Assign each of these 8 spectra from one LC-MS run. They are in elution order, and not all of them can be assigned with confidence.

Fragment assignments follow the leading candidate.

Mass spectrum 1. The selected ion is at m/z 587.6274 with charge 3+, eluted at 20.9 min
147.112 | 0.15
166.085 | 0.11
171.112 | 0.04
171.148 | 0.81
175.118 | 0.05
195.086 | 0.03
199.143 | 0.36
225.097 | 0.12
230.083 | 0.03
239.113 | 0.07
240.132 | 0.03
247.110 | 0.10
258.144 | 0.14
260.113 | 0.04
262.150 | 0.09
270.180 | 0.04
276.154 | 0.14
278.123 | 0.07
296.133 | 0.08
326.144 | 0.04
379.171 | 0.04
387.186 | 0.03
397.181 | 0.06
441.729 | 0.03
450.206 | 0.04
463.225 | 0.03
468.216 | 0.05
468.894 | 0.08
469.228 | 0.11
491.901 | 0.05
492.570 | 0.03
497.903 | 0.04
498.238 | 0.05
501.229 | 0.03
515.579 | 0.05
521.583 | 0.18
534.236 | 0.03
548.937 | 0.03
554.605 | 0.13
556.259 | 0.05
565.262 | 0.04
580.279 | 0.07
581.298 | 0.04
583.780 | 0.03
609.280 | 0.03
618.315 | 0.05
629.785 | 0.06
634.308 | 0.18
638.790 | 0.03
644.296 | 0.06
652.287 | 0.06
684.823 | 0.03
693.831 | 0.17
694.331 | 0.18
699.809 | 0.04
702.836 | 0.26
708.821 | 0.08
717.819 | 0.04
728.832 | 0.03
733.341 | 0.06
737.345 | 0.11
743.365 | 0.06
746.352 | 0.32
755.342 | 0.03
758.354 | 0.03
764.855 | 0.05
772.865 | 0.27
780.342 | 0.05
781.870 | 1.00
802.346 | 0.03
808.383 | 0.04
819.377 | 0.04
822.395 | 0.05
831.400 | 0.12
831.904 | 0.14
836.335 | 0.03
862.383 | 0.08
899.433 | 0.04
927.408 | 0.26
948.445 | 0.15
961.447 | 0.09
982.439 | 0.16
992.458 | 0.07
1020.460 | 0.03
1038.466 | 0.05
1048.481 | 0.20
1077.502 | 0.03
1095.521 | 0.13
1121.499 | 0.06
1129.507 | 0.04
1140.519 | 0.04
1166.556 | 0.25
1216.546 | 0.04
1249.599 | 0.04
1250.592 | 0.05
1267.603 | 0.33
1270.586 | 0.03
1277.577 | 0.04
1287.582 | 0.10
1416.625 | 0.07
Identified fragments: no ion series assigned
Possible identities: unassigned
Neutral mass: 1759.860 Da

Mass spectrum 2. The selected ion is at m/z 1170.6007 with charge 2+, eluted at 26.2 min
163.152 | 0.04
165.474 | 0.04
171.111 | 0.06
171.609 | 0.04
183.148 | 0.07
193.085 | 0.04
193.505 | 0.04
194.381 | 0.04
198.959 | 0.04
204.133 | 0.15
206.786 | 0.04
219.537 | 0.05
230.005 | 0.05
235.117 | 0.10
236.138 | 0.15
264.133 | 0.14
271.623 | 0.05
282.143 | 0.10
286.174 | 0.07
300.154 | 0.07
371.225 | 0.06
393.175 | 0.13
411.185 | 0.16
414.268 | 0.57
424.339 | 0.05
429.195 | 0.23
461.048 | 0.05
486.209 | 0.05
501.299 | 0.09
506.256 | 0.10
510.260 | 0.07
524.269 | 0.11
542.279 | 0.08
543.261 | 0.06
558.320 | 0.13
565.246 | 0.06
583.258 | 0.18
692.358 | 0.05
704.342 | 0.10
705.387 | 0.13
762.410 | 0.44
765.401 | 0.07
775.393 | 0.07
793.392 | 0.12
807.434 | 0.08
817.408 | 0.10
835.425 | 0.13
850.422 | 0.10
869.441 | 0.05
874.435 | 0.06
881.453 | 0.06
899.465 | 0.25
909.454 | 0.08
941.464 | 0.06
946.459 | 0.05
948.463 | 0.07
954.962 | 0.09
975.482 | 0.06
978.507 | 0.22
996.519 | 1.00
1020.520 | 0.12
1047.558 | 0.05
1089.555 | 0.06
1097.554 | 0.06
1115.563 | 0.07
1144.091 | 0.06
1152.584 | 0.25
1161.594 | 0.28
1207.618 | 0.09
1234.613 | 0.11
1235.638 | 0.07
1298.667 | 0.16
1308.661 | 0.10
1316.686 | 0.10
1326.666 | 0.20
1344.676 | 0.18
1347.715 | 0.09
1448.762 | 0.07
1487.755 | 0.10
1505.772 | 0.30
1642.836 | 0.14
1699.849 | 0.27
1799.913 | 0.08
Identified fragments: 204.13 y2, 414.27 y4, 501.30 y5, 558.32 y6, 705.39 y7, 762.41 y8, 899.47 y9, 996.52 y10, 1234.61 y12, 1347.72 y13, 1448.76 y14, 1505.77 y15, 1642.84 y16, 1699.85 y17, 850.42 y17++, 300.15 b2, 429.20 b3, 542.28 b4, 835.43 b7, 1207.62 b11, 1344.68 b12, 1097.55 b21++, 881.45 y9-H2O, 978.51 y10-H2O, 1115.56 y11-H2O, 1487.76 y15-H2O, 282.14 b2-H2O, 411.19 b3-H2O, 524.27 b4-H2O, 817.41 b7-H2O, 874.44 b8-H2O, 975.48 b9-H2O, 1089.56 b10-NH3, 1326.67 b12-H2O, 954.96 b18-H2O++, 807.43 a7, 1316.69 a12, 1161.59 precursor-H2O++, 171.11 int(IG), 235.12 int(HP), 371.23 int(KEL), 583.26 int(PHGFGS)
Possible identities:
* [+42.0106]-EKELVGHGTLTHPHGFGSPIGK (fairly high, 85%)
Calculated mass: 2339.2022 Da
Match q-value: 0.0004
Taxon: Flavobacterium johnsoniae
Neutral mass: 2339.187 Da

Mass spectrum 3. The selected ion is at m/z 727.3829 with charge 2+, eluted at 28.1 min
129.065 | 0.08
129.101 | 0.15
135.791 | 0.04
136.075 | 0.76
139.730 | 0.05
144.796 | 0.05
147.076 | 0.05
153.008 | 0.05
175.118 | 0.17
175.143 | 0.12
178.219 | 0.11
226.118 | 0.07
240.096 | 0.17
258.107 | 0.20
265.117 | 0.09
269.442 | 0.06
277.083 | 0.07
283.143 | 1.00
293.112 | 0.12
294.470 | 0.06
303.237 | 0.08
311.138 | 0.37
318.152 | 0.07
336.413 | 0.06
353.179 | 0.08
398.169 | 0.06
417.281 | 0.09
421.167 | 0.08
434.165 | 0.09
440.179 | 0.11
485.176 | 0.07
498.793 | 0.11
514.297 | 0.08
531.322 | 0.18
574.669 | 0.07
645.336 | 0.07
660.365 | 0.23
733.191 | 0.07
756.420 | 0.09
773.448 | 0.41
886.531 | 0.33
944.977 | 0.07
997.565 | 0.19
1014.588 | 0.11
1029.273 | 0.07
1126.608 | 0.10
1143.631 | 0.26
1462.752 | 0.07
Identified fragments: 303.24 y2, 417.28 y3, 531.32 y4, 660.37 y5, 773.45 y6, 886.53 y7, 1014.59 y8, 1143.63 y9, 311.14 b2, 440.18 b3, 129.10 y1-H2O, 514.30 y4-NH3, 756.42 y6-NH3, 997.57 y8-NH3, 498.79 y8-H2O++, 1126.61 y9-NH3, 283.14 a2, 240.10 int(EQ-H2O), 258.11 int(EQ), 265.12 int(YE-CO), 293.11 int(YE), 421.17 int(YEQ), 136.08 imm(Y)
Possible identities:
* FYEQILENNK[+28.0313]K (medium, 70%)
* FYEQILENNKK[+28.0313] (very low, 20%)
Taxon: Flavobacterium johnsoniae
Neutral mass: 1452.751 Da

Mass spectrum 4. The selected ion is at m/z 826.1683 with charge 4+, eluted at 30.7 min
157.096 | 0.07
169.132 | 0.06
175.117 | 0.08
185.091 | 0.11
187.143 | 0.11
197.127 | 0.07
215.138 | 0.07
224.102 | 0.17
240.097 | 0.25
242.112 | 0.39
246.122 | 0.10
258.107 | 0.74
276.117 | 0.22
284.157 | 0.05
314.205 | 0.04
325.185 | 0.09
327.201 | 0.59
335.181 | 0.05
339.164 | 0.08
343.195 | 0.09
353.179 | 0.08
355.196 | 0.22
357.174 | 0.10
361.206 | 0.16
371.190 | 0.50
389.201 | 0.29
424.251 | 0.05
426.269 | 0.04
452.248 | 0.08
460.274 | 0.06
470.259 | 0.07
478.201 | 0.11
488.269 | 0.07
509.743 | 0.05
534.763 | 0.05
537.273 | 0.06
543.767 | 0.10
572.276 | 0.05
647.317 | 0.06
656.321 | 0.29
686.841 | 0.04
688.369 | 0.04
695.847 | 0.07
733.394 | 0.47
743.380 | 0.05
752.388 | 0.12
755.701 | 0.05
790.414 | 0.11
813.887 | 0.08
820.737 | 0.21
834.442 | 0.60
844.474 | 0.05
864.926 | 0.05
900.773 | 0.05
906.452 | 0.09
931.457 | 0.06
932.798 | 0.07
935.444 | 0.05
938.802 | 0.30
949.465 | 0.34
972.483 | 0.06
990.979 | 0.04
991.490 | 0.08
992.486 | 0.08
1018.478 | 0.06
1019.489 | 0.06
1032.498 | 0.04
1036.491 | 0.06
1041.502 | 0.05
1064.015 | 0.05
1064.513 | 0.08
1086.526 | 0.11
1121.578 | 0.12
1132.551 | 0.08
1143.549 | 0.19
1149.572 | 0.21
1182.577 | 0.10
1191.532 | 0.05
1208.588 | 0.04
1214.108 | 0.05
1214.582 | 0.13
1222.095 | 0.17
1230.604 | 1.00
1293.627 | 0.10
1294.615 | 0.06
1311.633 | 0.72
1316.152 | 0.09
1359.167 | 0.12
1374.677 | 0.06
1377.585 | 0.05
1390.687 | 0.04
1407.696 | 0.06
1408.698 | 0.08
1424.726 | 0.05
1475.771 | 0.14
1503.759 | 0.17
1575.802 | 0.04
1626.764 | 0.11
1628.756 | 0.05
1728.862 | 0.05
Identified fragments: 175.12 y1, 537.27 y5, 733.39 y7, 834.44 y8, 949.47 y9, 1086.53 y10, 543.77 y10++, 1143.55 y11, 572.28 y11++, 1214.58 y12, 1311.63 y13, 656.32 y13++, 1424.73 y14, 1064.02 y20++, 1132.55 y21++, 1230.60 y23++, 820.74 y23+++, 1359.17 y26++, 906.45 y26+++, 1407.70 y27++, 938.80 y27+++, 276.12 b3, 389.20 b4, 488.27 b5, 931.46 y9-H2O, 534.76 y10-H2O++, 1293.63 y13-H2O, 1294.62 y13-NH3, 647.32 y13-H2O++, 1222.10 y23-NH3++, 258.11 b3-H2O, 371.19 b4-H2O, 470.26 b5-H2O, 1374.68 b27-NH3++, 361.21 a4, 460.27 a5, 157.10 int(PS-CO), 169.13 int(VP-CO), 185.09 int(PS), 187.14 int(TI-CO), 197.13 int(VP), 215.14 int(TI), 224.10 int(PSG-H2O), 242.11 int(PSG), 284.16 int(VPS), 314.21 int(TIV), 325.19 int(QTL-H2O), 343.20 int(QTL), 355.20 int(PSGI), 452.25 int(PSGIP), 478.20 int(PAGHD), 1064.51 y20++ M+1
Possible identities:
* SSTIVPSGIPVHRPM[+31.9898]GQTLPAGHDTPVFGASR (medium, 80%)
Neutral mass: 3300.644 Da

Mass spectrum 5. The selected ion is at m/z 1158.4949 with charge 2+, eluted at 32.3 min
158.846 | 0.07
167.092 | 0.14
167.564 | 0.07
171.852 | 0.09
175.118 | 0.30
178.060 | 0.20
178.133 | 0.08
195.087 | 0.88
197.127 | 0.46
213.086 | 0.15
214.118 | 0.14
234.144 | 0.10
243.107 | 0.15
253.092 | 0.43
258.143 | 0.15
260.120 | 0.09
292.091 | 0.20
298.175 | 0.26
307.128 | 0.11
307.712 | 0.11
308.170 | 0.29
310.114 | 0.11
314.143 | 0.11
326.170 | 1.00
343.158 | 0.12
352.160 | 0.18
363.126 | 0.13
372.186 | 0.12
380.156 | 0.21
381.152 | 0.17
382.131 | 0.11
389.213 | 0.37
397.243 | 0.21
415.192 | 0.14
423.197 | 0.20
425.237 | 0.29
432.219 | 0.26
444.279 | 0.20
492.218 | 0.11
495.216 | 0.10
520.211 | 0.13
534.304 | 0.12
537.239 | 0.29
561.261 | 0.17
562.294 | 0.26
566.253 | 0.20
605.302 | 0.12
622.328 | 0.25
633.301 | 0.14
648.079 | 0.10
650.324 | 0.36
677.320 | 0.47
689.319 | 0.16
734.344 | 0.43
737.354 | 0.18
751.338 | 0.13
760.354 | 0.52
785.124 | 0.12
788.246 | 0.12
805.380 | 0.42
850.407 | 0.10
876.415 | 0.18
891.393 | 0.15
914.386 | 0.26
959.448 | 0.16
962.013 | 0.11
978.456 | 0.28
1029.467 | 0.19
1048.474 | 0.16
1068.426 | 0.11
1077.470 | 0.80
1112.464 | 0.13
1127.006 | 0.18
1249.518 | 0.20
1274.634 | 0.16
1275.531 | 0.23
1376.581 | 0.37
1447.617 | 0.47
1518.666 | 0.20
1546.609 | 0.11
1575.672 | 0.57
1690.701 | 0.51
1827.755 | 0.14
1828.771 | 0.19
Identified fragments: 175.12 y1, 432.22 y3, 561.26 y4, 689.32 y5, 760.35 y6, 891.39 y7, 1077.47 y8, 197.13 b2, 326.17 b3, 425.24 b4, 562.29 b5, 677.32 b6, 734.34 b7, 805.38 b8, 876.42 b9, 415.19 y3-NH3, 1275.53 y10-CH4SO, 1376.58 y11-CH4SO, 1447.62 y12-CH4SO, 1575.67 y14-CH4SO, 1690.70 y15-CH4SO, 1827.76 y16-CH4SO, 959.45 b10-H2O, 298.18 a3, 397.24 a4, 534.30 a5, 310.11 int(HDG), 352.16 int(VHD), 381.15 int(HDGA), 423.20 int(GEVH), 1828.77 y16-CH4SO M+1
Possible identities:
* [+26.0157]-IGEVHDGAATM[+15.9949]DWMAQEQER (fairly high, 85%)
Calculated mass: 2314.9947 Da
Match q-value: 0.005
Taxon: Flavobacterium johnsoniae
Neutral mass: 2314.975 Da

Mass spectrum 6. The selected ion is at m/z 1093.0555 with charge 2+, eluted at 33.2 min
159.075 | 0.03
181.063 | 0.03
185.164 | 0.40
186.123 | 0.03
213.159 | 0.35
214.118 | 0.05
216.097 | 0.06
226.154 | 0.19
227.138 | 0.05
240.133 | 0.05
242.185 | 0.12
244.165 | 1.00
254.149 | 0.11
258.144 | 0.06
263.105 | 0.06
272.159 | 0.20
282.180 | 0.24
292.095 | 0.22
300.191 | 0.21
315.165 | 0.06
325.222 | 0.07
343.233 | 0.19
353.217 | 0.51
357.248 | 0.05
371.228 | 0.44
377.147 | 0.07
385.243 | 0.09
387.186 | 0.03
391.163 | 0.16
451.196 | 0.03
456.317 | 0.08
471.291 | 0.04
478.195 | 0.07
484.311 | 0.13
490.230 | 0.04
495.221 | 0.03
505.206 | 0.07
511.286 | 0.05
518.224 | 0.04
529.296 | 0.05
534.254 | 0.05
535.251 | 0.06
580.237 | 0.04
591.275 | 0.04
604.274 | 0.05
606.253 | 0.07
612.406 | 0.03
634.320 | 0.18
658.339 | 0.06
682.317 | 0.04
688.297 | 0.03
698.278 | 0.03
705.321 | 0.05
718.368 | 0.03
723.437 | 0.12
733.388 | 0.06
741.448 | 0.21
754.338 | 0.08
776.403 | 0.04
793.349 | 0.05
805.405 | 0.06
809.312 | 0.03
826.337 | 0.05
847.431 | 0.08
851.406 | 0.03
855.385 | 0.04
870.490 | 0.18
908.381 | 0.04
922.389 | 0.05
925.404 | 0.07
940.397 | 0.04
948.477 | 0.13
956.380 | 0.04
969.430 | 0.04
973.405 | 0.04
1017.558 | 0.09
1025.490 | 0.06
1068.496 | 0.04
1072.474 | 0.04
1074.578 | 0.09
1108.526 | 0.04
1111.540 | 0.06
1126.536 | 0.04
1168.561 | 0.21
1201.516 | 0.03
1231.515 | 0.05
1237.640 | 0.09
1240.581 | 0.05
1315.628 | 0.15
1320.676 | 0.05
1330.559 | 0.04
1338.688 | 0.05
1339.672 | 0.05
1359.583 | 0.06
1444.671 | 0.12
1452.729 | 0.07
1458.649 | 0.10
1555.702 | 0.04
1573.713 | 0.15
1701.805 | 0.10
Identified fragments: 244.17 y2, 343.23 y3, 471.29 y4, 634.32 y5, 733.39 y6, 847.43 y7, 948.48 y8, 1111.54 y9, 1168.56 y10, 1315.63 y11, 1444.67 y12, 1573.71 y13, 1701.81 y14, 851.41 y14++, 213.16 b2, 300.19 b3, 371.23 b4, 484.31 b5, 612.41 b6, 741.45 b7, 870.49 b8, 1017.56 b9, 1074.58 b10, 1237.64 b11, 1338.69 b12, 1452.73 b13, 776.40 b14++, 226.15 y2-H2O, 227.14 y2-NH3, 325.22 y3-H2O, 1555.70 y13-H2O, 282.18 b3-H2O, 353.22 b4-H2O, 723.44 b7-H2O, 1320.68 b12-H2O, 185.16 a2, 456.32 a5, 159.08 int(SA), 186.12 int(NV-CO), 214.12 int(NV), 216.10 int(TN), 240.13 int(KE-H2O), 242.19 int(LK), 254.15 int(ISA-H2O), 258.14 int(KE), 263.11 int(VM[+31.9898]), 272.16 int(ISA), 292.10 int(M[+31.9898]Q), 315.17 int(TNV), 377.15 int(NVM[+31.9898]), 385.24 int(ISAL), 387.19 int(KEE), 391.16 int(VM[+31.9898]Q), 478.20 int(TNVM[+31.9898]), 490.23 int(VM[+31.9898]QV), 505.21 int(NVM[+31.9898]Q), 534.25 int(KEEF)
Possible identities:
* VISALKEEFGYTNVM[+31.9898]QVPK (fairly high, 90%)
Calculated mass: 2184.1137 Da
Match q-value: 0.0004
Taxon: Flavobacterium johnsoniae
Neutral mass: 2184.096 Da

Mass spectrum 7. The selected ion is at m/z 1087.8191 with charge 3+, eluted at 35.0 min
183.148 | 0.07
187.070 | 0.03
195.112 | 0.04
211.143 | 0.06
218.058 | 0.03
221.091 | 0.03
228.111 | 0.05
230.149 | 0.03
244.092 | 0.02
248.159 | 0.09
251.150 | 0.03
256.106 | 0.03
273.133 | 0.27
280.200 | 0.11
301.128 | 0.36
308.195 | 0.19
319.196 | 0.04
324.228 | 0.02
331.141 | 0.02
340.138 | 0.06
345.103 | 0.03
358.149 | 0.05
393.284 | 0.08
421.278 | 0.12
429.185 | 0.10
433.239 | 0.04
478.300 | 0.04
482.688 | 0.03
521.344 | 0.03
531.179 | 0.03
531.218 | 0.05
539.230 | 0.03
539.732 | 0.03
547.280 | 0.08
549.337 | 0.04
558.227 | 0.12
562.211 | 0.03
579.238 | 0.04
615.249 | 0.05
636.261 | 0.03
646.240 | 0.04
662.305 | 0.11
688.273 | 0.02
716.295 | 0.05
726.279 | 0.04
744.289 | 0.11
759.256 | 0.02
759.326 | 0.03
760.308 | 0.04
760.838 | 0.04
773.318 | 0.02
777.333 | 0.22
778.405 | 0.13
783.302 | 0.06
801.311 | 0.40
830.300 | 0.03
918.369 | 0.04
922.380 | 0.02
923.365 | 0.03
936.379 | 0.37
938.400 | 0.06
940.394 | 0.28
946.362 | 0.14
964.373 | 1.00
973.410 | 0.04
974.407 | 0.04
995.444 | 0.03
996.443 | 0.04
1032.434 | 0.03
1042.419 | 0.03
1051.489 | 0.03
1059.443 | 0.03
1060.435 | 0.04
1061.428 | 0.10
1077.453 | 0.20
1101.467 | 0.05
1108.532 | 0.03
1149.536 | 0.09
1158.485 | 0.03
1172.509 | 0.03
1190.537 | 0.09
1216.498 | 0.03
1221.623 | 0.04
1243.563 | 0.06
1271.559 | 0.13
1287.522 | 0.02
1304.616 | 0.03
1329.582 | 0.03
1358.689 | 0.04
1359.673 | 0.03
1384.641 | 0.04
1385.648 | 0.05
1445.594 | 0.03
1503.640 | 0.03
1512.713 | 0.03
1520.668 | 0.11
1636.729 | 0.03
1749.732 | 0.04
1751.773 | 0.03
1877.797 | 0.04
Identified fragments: 248.16 y2, 319.20 y3, 433.24 y4, 547.28 y5, 662.31 y6, 777.33 y7, 940.39 y8, 1077.45 y9, 539.23 y9++, 1190.54 y10, 1520.67 y13, 760.84 y13++, 995.44 y19++, 301.13 b2, 358.15 b3, 429.19 b4, 558.23 b5, 615.25 b6, 744.29 b7, 801.31 b8, 964.37 b9, 482.69 b9++, 1061.43 b10, 531.22 b10++, 1158.49 b11, 1271.56 b12, 1384.64 b13, 1512.71 b15, 230.15 y2-H2O, 759.33 y7-H2O, 760.31 y7-NH3, 922.38 y8-H2O, 923.37 y8-NH3, 1059.44 y9-H2O, 1060.44 y9-NH3, 1503.64 y13-NH3, 340.14 b3-H2O, 726.28 b7-H2O, 783.30 b8-H2O, 946.36 b9-H2O, 273.13 a2, 716.30 a7, 773.32 a8, 936.38 a9, 1243.56 a12, 183.15 int(PI-CO), 187.07 int(EG), 195.11 int(PP), 211.14 int(PI), 218.06 int(GC[+57.0215]), 221.09 int(YG), 244.09 int(GEG), 251.15 int(LH), 308.20 int(PPI), 324.23 int(PII), 331.14 int(GC[+57.0215]I), 345.10 int(N[+0.9840]DN), 421.28 int(PPII), 478.30 int(PPIIG), 531.18 int(HYN[+0.9840]D), 549.34 int(PPIIGA), 539.73 y9++ M+1, 1385.65 b13 M+1
Possible identities:
* HYGAEGEGYPPIIGAGGNGC[+57.0215]ILHYN[+0.9840]DNNATK at M+1 (fairly high, 90%)
Calculated mass: 3259.4629 Da
Taxon: Flavobacterium johnsoniae
Neutral mass: 3260.435 Da (M+1 peak)

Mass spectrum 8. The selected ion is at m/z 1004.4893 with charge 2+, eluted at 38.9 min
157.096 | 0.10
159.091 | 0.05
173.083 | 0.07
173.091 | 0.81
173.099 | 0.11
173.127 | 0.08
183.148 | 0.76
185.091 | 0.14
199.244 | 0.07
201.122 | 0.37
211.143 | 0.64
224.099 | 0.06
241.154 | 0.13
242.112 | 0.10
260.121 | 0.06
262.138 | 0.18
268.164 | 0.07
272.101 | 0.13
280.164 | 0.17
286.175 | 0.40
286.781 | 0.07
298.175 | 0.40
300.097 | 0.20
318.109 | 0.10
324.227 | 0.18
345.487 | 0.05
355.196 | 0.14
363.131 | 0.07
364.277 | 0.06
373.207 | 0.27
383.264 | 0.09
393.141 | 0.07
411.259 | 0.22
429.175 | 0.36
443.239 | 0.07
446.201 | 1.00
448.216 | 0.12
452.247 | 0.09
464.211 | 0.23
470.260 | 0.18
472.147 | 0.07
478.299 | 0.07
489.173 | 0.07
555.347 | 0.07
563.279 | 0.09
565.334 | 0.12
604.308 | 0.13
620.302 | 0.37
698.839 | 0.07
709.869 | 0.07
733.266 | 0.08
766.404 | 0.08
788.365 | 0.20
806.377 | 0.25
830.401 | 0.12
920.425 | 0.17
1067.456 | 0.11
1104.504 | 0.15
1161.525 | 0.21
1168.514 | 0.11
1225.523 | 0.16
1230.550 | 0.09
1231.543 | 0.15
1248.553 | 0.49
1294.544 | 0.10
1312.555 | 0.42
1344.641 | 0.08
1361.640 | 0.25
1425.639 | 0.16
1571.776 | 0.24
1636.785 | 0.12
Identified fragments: 262.14 y2, 464.21 y3, 563.28 y4, 620.30 y5, 806.38 y6, 920.43 y7, 1067.46 y8, 1225.52 y10, 1312.56 y11, 1425.64 y12, 173.09 b2, 286.18 b3, 373.21 b4, 470.26 b5, 446.20 y3-H2O, 788.37 y6-H2O, 1104.50 y9-CH4SO, 1161.53 y10-CH4SO, 1248.55 y11-CH4SO, 1294.54 y11-H2O, 1361.64 y12-CH4SO, 1571.78 y14-CH4SO, 268.16 b3-H2O, 355.20 b4-H2O, 452.25 b5-H2O, 565.33 b6-H2O, 157.10 int(GV), 173.13 int(LS-CO), 183.15 int(PI-CO), 185.09 int(SP), 201.12 int(LS), 211.14 int(PI), 280.16 int(LSP-H2O), 298.18 int(LSP), 318.11 int(W[+15.9949]D), 324.23 int(PII), 363.13 int(TM[+15.9949]N), 393.14 int(SGTM[+15.9949]), 411.26 int(LSPI), 159.09 imm(W)
Possible identities:
* TALSPIISGTM[+15.9949]NWGVW[+15.9949]DK (medium, 75%)
Neutral mass: 2006.964 Da

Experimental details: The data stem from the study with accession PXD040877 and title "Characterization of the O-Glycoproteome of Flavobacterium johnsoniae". Taxon: Flavobacterium johnsoniae UW101. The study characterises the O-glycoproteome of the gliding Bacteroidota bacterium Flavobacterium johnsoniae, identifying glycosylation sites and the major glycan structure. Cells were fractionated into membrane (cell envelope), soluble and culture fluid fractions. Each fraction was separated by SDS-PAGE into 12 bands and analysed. Protein digestion was performed with trypsin. Mass spectrometer: Orbitrap Fusion Lumos.